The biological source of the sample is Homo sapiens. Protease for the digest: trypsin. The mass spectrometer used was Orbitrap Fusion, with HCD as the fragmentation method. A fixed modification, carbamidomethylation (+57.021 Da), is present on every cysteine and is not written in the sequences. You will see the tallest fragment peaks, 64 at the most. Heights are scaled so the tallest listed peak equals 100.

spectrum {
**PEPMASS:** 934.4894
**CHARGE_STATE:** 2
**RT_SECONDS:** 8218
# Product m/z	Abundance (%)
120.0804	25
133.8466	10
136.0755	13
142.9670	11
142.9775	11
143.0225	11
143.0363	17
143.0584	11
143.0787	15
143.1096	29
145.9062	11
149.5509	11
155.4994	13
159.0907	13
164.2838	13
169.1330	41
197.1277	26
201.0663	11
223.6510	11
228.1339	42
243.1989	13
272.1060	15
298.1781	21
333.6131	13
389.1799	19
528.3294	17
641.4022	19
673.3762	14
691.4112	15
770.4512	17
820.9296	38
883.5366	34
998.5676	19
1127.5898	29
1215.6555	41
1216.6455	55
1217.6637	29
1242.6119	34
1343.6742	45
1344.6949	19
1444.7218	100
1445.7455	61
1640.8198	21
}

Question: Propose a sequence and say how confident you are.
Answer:
1. LNPVTTDEDLEIIFSR[+6.0201] (99%)

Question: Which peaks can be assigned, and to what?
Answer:
immonium F	120.08
int(PV-CO)	169.13
int(PV)	197.13
b2	228.13
int(PVT)	298.18
y4	528.33
y5	641.40
y6	770.45
y14++	820.93
y7	883.54
y8	998.57
y9	1127.59
y10	1242.61
y11	1343.67
y12	1444.72
y14	1640.82

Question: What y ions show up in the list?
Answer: y4, y5, y6, y7, y8, y9, y10, y11, y12 and y14.